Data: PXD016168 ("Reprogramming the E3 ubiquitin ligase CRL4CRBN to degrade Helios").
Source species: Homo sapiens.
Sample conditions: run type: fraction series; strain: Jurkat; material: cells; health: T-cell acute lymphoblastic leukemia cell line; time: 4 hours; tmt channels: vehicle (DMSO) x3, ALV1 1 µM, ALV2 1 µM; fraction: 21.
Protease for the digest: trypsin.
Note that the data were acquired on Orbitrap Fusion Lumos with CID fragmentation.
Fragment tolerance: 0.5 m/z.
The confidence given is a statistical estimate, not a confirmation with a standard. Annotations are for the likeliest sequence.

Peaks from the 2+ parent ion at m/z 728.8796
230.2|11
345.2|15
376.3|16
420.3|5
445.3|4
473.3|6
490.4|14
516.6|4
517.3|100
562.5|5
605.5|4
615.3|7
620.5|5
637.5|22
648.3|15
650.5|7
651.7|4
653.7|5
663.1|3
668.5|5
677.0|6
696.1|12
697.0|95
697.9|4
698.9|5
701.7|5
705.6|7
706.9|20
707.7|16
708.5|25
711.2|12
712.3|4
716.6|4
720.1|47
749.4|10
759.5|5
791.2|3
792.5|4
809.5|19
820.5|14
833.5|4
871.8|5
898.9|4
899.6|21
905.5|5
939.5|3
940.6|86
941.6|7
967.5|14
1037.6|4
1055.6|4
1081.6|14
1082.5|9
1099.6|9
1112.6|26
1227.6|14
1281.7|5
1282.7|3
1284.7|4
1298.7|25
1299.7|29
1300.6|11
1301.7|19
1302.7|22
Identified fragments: 345.2 = b1, 376.3 = y1, 473.3 = y2-17, 490.4 = y2, 517.3 = b3, 620.5 = y3-17, 637.5 = y3, 648.3 = b4, 708.5 = y4, 720.1 = parent-18^2, 749.4 = b5, 809.5 = y5, 820.5 = b6, 939.5 = a7, 940.6 = y6, 941.6 = y6 13C, 967.5 = b7, 1037.6 = y7-18, 1055.6 = y7, 1081.6 = b8, 1082.5 = b8 13C, 1112.6 = y8
Interpretation: (tmt)-DGDMTAFNK(tmt) (almost certain, 99%)
Chemical formula: C57[13C]8H103N13[15N]2O20S; Share of listed intensity explained: 52%; Backbone bonds with an ion: 8 of 8; Source protein: Eukaryotic translation initiation factor 4E transporter (EIF4ENIF1, Q9NRA8); Position in protein: 478-486; Measured neutral mass: 1455.745 Da